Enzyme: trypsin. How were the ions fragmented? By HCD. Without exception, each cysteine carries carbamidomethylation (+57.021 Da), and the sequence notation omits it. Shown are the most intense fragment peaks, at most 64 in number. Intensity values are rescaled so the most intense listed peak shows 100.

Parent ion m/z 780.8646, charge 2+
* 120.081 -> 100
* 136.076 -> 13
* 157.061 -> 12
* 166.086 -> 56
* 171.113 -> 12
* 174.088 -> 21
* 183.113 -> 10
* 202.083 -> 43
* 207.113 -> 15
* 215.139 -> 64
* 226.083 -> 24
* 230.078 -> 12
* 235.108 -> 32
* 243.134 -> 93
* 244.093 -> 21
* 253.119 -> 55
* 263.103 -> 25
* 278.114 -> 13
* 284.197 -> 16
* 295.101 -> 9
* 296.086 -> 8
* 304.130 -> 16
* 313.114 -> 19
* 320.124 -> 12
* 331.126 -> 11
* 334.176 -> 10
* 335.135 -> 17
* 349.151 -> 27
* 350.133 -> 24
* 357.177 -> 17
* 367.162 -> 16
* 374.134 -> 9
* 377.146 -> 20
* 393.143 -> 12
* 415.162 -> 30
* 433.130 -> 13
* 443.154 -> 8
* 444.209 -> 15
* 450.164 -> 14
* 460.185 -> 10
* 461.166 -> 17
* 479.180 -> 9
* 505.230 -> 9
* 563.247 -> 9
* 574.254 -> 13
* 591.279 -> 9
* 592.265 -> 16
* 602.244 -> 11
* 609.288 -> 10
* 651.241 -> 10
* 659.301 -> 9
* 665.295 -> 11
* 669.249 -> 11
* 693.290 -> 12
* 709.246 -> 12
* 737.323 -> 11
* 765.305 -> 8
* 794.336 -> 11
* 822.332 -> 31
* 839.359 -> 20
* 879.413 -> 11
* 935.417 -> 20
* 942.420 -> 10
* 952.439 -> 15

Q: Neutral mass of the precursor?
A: It comes to 1559.715 Da, via (m/z − 1.00728) × 2.

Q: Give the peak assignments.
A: 166.086 = y1 +F | 253.119 = y2 +S | 367.162 = y3 +N | 609.288 = y5 +IE | 243.134 = b2 +IE | 505.230 = b4 +FD | 839.359 = b7 +NYG | 952.439 = b8 +I | 235.108 = y2-H2O | 349.151 = y3-H2O | 350.133 = y3-NH3 | 479.180 = y4-NH3 | 591.279 = y5-H2O | 592.265 = y5-NH3 | 602.244 = b5-NH3 | 765.305 = b6-NH3 | 822.332 = b7-NH3 | 935.417 = b8-NH3 | 215.139 = a2 | 171.113 = int(GI) | 174.088 = int(NS-CO) | 202.083 = int(NS) | 226.083 = int(EN-H2O) | 230.078 = int(DN) | 244.093 = int(EN) | 263.103 = int(FD) | 278.114 = int(NY) | 284.197 = int(GII) | 313.114 = int(ENS-H2O) | 331.126 = int(ENS) | 334.176 = int(YGI) | 335.135 = int(NYG) | 357.177 = int(IEN) | 377.146 = int(FDN) | 393.143 = int(DNY) | 444.209 = int(IENS) | 450.164 = int(DNYG) | 120.081 = imm. F | 136.076 = imm. Y

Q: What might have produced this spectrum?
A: IEFDNYGIIENSF (0.99)

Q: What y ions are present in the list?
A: y1, y2, y3 and y5.

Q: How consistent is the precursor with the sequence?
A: The calculated m/z equals 780.8645; accordingly, the error equals +0.2 ppm.

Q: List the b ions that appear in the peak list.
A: b2, b4, b7 and b8.

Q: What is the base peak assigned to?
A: m/z 120.081 corresponds to imm. F, i.e. the immonium ion of phenylalanine.